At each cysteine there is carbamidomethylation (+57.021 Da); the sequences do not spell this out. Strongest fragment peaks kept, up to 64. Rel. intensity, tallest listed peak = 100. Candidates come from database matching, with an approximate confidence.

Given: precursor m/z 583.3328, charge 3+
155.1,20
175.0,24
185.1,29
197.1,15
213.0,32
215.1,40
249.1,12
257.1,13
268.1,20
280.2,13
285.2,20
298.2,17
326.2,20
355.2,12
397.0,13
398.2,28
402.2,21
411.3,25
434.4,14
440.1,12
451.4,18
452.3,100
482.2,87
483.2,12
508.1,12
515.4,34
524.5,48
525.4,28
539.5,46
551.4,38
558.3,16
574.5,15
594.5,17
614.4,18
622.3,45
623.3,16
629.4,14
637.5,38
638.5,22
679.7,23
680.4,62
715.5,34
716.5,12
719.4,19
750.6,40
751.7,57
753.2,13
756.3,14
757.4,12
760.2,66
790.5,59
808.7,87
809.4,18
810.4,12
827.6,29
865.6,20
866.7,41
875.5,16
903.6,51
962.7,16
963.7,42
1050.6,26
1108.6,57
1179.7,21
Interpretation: ELLFHPALFEVPSLK(+8.01), probability 99%
Modifications: a heavy SILAC label on K15; Calculated monoisotopic mass: 1746.9800 Da; Precursor error: -2.0 ppm; Share of listed intensity explained: 31%; Cleavages seen: 8 of 14; Source protein: Nuclear receptor-binding protein (NRBP1, Q9UHY1); Position in protein: 320-334; Protein's organism: Homo sapiens; Neutral mass: 1746.977 Da; Residues the ladder does not order: E1-H5, P6-L8
Assignments: 155.1: y1, 268.1: y2, 355.2: y3, 452.3: y4, 551.4: y5, 680.4: y6, 827.6: y7, 1108.6: y10, 434.4: y4-H2O, 614.4: y11-H2O++, 622.3: b5-H2O, 719.4: b6-H2O, 790.5: b7-H2O, 1050.6: b9-H2O, 215.1: a2, 623.3: b5-H2O isotope

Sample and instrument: Derived from Homo sapiens. Recorded for this sample: strain: HEK293 Flp-In T-REx; material: whole cell lysate; medium: SILAC DMEM high glucose with 10% dialyzed FBS; time: 72 h after siRNA transfection; silac mix: TRABD siRNA versus non-targeting siRNA. Digestion was done with trypsin. The mass spectrometer used was Orbitrap Ascend, with HCD as the fragmentation method. Expect fragment mass errors of up to 0.5 m/z.